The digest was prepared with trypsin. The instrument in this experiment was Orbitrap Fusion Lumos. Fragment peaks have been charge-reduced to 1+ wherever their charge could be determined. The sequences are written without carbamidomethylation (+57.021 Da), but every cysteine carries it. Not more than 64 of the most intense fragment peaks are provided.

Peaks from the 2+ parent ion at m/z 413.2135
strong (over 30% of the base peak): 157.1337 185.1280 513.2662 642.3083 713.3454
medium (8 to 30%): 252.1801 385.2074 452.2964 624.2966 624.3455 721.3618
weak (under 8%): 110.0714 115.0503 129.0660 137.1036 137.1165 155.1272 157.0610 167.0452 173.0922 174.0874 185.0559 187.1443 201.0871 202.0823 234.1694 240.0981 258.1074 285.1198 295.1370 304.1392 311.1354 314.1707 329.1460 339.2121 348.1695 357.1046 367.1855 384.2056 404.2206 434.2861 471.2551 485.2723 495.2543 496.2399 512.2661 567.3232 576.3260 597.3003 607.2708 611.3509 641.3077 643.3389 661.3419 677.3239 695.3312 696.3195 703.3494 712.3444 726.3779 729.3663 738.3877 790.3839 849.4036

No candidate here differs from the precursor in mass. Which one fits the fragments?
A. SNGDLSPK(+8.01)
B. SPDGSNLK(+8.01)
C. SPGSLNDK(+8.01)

Choice A (SNGDLSPK(+8.01)). Matched b and y ion counts: 8 for A, 2 for B and 3 for C.

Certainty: almost certain, 99%
Identified fragments: 155.1272 -> y1+ | 252.1801 -> y2+ | 339.2121 -> y3+ | 452.2964 -> y4+ | 567.3232 -> y5+ | 624.3455 -> y6+ | 738.3877 -> y7+ | 202.0823 -> b2+ | 137.1165 -> y1-H2O+ | 234.1694 -> y2-H2O+ | 434.2861 -> y4-H2O+ | 721.3618 -> y7-NH3+ | 185.0559 -> b2-NH3+ | 357.1046 -> b4-NH3+ | 174.0874 -> a2+